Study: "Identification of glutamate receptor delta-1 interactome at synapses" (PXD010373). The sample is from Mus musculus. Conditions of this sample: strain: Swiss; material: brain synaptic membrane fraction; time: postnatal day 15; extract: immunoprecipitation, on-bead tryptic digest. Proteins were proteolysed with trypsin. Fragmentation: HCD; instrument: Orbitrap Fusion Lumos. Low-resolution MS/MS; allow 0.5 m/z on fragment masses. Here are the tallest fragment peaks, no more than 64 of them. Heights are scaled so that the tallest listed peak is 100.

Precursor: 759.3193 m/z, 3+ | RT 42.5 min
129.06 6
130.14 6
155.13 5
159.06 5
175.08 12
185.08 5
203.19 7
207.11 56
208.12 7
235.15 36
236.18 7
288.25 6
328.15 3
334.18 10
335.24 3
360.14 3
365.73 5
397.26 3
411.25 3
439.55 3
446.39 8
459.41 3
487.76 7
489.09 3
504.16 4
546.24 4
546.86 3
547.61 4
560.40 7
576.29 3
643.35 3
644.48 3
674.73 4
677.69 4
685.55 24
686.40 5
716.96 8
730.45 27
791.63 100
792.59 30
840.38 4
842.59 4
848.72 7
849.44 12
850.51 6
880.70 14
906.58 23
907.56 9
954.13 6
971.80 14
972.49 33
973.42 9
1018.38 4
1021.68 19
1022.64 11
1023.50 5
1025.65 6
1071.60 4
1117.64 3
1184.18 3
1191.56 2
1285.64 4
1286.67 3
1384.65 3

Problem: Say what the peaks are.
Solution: 791.63 y13(2+) | 207.11 a2 | 235.15 b2 | 730.45 y18(3+) | 685.55 y11(2+) | 906.58 y15(2+) | 1021.68 y17(2+) | 971.80 y16(2+) | 175.08 y1 | 334.18 b3 | 446.39 y7(2+) | 560.40 y4 | 547.61 y9(2+) | 459.41 y3

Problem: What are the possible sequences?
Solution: SFVMDDPDFESDESDTQRR [99%]

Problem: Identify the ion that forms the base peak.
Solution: That's y13(2+) at m/z 791.63, in other words the last 13 residues (PDFESDESDTQRR), charge 2+.

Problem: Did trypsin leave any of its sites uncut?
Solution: No cut occurred after R18, so the count is 1.